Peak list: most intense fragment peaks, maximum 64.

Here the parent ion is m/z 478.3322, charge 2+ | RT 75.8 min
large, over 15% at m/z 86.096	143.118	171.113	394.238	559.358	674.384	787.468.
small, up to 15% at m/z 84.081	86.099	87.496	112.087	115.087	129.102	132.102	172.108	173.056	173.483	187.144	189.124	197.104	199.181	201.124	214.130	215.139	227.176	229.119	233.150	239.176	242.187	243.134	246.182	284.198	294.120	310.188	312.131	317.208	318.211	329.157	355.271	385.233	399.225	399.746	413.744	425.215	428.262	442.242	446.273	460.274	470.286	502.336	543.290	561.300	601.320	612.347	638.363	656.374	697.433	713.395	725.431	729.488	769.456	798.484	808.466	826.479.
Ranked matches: no reliable match
Neutral mass: 954.650 Da
Seems to contain ions of: GLIDGRLTI, 2+, precursor 479.29. Ions: 132.102: y1; 171.113: b2; 233.150: y2; 284.198: b3; 399.225: b4; 502.336: y4; 559.358: y5; 612.347: b6; 674.384: y6; 725.431: b7; 787.468: y7; 826.479: b8

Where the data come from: The sample was prepared from Homo sapiens. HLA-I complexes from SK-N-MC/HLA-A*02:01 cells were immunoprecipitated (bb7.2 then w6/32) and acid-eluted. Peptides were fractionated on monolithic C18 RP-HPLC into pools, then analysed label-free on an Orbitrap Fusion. Sample conditions: run type: fraction series; strain: SK-N-MC expressing HLA-A*02:01; material: cells; health: Ewing sarcoma; treatment: interferon gamma; dose: 100 IU/mL; time: 24 h; extract: HLA class I peptides (bb7.2 immunoprecipitation); fraction: 4. Keep in mind that nobody digested this sample with a protease before measuring it. Instrument: Orbitrap Fusion (fragmentation by HCD).